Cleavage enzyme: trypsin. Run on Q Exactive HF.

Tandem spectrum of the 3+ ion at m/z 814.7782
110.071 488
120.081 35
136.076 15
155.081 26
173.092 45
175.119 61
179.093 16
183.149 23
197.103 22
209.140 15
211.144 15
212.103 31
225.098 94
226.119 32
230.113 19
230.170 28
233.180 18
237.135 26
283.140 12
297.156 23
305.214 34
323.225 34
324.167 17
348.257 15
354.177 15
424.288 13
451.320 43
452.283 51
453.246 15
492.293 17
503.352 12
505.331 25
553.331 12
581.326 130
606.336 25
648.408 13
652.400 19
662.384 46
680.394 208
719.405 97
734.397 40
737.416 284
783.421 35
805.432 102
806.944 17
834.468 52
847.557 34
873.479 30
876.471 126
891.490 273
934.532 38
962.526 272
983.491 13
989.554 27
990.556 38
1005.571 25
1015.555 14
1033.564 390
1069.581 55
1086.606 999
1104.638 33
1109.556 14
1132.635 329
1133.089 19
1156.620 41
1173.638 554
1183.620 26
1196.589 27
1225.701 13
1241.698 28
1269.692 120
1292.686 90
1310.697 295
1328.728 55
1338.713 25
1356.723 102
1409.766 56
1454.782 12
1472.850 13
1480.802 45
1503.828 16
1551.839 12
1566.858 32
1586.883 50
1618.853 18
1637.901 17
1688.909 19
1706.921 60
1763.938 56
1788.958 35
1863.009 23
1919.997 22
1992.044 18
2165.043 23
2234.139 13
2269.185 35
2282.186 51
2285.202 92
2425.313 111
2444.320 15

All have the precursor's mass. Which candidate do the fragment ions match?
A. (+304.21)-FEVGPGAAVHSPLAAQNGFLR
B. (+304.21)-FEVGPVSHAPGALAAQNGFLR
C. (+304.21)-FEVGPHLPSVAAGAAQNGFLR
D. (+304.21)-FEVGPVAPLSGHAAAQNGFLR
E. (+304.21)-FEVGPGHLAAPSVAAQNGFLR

A fits best.

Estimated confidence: very strong, 99%
Identified fragments: H immonium = 110.071; F immonium = 120.081; internal GP = 155.081; y(1) = 175.119; internal PL-CO = 183.149; internal HS-CO = 197.103; internal VH-CO = 209.140; internal PL = 211.144; internal GPG = 212.103; internal HS = 225.098; internal PGA = 226.119; internal VH = 237.135; internal GPGA = 283.140; internal PGAA = 297.156; whole tag = 305.214; internal VHS = 324.167; a(1) = 424.288; b(1) = 452.283; y(4) = 492.293; a(2) = 553.331; b(2) = 581.326; y(5) = 606.336; a(3) = 652.400; b(3)-H2O = 662.384; b(3) = 680.394; b(4)-H2O = 719.405; y(6) = 734.397; b(4) = 737.416; y(7) = 805.432; b(5) = 834.468; b(6)-H2O = 873.479; y(8) = 876.471; b(6) = 891.490; a(7) = 934.532; b(7) = 962.526; y(9) = 989.554; a(8) = 1005.571; b(8)-H2O = 1015.555; b(8) = 1033.564; y(10)-NH3 = 1069.581; y(10) = 1086.606; a(9) = 1104.638; b(9) = 1132.635; y(11)-NH3 = 1156.620; y(11) = 1173.638; a(10) = 1241.698; b(10) = 1269.692; y(12)-H2O = 1292.686; y(12) = 1310.697; a(11) = 1328.728; b(11)-H2O = 1338.713; b(11) = 1356.723; y(13) = 1409.766; y(14) = 1480.802; y(15) = 1551.839; b(13) = 1566.858; b(14) = 1637.901